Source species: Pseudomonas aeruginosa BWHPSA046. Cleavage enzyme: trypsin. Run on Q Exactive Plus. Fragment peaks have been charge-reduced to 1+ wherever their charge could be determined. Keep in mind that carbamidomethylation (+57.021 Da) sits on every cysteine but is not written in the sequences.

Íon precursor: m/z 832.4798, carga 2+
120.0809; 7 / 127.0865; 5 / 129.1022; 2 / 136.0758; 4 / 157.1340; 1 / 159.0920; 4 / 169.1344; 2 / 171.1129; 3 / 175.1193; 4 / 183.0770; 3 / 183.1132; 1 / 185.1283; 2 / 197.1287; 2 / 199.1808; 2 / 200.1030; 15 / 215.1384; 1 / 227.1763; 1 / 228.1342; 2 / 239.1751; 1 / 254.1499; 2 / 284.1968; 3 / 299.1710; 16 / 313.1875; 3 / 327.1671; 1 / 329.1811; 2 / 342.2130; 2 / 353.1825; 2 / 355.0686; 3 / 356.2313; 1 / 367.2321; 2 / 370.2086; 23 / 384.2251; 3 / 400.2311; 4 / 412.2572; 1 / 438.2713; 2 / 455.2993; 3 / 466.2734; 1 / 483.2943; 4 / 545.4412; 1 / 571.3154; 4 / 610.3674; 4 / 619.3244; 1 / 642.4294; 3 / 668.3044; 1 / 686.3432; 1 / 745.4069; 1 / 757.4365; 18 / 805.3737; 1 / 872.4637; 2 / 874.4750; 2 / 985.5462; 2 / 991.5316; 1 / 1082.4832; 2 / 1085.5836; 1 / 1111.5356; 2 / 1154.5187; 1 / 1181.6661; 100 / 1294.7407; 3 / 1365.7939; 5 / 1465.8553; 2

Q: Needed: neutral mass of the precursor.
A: Take the m/z, subtract 1.00728, multiply what remains by 2, and you get 1662.945 Da.

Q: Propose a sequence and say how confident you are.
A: AQVAIPVLDFPIPGAR
P(correct): 99%

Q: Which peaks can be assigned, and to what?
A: imm(F) at 120.0809, int. AI-28 at 157.1340, int. PV-28 at 169.1344, int. VA at 171.1129, y1 at 175.1193, b2-17 at 183.0770, int. AI at 185.1283, int. PV at 197.1287, b2 at 200.1030, int. QV at 228.1342, int. VAI at 284.1968, b3 at 299.1710, a4 at 342.2130, b4-17 at 353.1825, b4 at 370.2086, y4 at 400.2311, int. QVAI at 412.2572, a5 at 455.2993, b5 at 483.2943, y6 at 610.3674, y7 at 757.4365, y8 at 872.4637, y9 at 985.5462, y11 at 1181.6661, y12 at 1294.7407, y13 at 1365.7939

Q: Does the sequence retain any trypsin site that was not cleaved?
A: Count: 0.